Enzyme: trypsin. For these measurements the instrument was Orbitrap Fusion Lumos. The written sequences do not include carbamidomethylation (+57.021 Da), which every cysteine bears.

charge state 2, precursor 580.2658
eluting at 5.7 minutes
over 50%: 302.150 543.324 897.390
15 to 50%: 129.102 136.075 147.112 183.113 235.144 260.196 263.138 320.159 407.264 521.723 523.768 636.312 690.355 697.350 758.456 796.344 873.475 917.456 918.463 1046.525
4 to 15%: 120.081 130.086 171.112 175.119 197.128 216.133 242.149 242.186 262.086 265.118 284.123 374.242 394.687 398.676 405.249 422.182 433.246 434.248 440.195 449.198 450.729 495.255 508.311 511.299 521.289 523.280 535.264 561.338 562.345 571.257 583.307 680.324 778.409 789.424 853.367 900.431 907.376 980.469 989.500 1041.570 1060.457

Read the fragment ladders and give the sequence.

The precursor ion at m/z 580.2658 carries charge 2+, so its neutral mass is 1158.517 Da.

The y series is read from the C-terminus and starts from water plus a proton (19.018):
y1 175.119: +156.101 = R
y3 422.182: +247.063 = a gap (could be C(+57.02) + S, in either order)
y4 535.264: +113.082 = L/I
y5 636.312: +101.048 = T
y6 796.344: +160.032 = C(+57.02)
y7 897.390: +101.046 = T
y8 1060.457: +163.067 = Y
The gap from the last y ion to the whole peptide (MH+) is 99.07, which corresponds to V

These singly charged ions give only part of the sequence: VYTCTL<gap 247.063>R. L stands for leucine or isoleucine, which have the same mass.

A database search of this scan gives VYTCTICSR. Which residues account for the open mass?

247.063: C(cam)S, 247.063 by calculation
The whole peptide comes to 1158.516 Da, against 1158.517 measured.

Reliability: 99%
Labelled peaks:
897.390  y7
235.144  a2
796.344  y6
136.075  Imm-Y
636.312  y5
521.723  y8-H2O²⁺
263.138  b2
535.264  y4
1060.457  y8
422.182  y3
571.257  p-H2O²⁺
175.119  y1
449.198  y7²⁺
398.676  y6²⁺
440.195  y7-H2O²⁺